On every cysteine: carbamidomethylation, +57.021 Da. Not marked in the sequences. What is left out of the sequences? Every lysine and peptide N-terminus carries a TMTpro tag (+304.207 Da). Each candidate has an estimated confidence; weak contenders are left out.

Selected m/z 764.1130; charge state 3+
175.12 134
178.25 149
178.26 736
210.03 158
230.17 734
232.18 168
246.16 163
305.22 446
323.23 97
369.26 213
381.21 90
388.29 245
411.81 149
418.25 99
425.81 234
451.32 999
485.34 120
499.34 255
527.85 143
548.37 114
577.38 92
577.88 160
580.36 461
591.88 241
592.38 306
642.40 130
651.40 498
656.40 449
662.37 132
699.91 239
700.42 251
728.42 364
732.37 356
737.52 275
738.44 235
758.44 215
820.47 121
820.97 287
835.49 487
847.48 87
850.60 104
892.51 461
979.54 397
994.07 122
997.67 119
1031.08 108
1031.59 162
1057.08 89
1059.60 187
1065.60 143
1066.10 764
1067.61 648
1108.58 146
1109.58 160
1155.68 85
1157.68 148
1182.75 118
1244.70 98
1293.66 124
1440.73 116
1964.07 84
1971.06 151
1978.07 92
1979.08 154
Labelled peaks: 451.32 is y1 +K; 580.36 is y2 +E; 651.40 is y3 +A; 835.49 is y5 +PS; 418.25 is y5 2+; 892.51 is y6 +G; 979.54 is y7 +S; 1108.58 is y8 +E; 1293.66 is y10 +GQ; 1440.73 is y11 +F; 737.52 is b1 +K; 369.26 is b1 2+; 850.60 is b2 +L; 425.81 is b2 2+; 997.67 is b3 +F; 499.34 is b3 2+; 527.85 is b4 2+ +G; 1182.75 is b5 +Q; 591.88 is b5 2+; 656.40 is b6 2+ +E; 699.91 is b7 2+ +S; 728.42 is b8 2+ +G; 820.47 is b10 2+ +PS; 758.44 is precursor-NH3 3+; 305.22 is tag ion; 592.38 is b5 2+ M+1; 700.42 is b7 2+ M+1; 1109.58 is y8 M+1
Plausible peptides:
#1 KLFGQESGPSAEK 99%
Modifications: only the fixed ones
Elemental formula: C84[13C]21H171N19[15N]6O30
Calculated mass: 2289.3150 Da
Precursor error: +0.9 ppm
Matched intensity: 51%
Cleavages seen: 11 of 12
Protein: FUN14 domain-containing protein 2 (Fundc2, Q9D6K8)
Residues: 30-42
Species: Mus musculus
Precursor neutral mass: 2289.317 Da
Residues the ladder does not order: P9-S10

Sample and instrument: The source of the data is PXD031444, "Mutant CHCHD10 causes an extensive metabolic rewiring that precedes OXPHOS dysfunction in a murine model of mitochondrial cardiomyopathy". The sample is from Mus musculus. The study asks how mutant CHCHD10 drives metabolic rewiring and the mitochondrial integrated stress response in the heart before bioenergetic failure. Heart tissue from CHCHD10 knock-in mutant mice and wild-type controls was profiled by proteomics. Recorded for this sample: material: heart. The proteins underwent trypsin digestion. Fragment spectra were generated by HCD and measured on Orbitrap Fusion Lumos.